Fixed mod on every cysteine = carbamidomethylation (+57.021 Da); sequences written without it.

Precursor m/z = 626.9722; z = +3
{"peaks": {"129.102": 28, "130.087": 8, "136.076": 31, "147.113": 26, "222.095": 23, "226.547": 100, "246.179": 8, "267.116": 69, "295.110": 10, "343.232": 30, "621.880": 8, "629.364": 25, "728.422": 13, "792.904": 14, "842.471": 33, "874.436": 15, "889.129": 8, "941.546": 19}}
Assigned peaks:
y1	147.113
y2	246.179
y3	343.232
y6	629.364
y7	728.422
y8	842.471
y9	941.546
y15++	792.904
y16++	874.436
b2	295.110
y1-H2O	129.102
y1-NH3	130.087
a2	267.116
Y immonium	136.076
Putative IDs:
1. MYDNDGNKVNVGQTPVK | 0.99
PTMs: none; Formula: C79H127N23O28S; Calculated monoisotopic mass: 1877.8942 Da; Share of listed intensity explained: 70%; Cleavages seen: 9 of 16; Source protein: Glucose-6-phosphate isomerase (pgi, A0A1M7T726)

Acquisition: Sample organism: Fervidobacterium gondwanense DSM 13020. The sample: strain: DSM 13020; genome: CP126501. The digest was prepared with trypsin. Instrument = Orbitrap Exploris 480.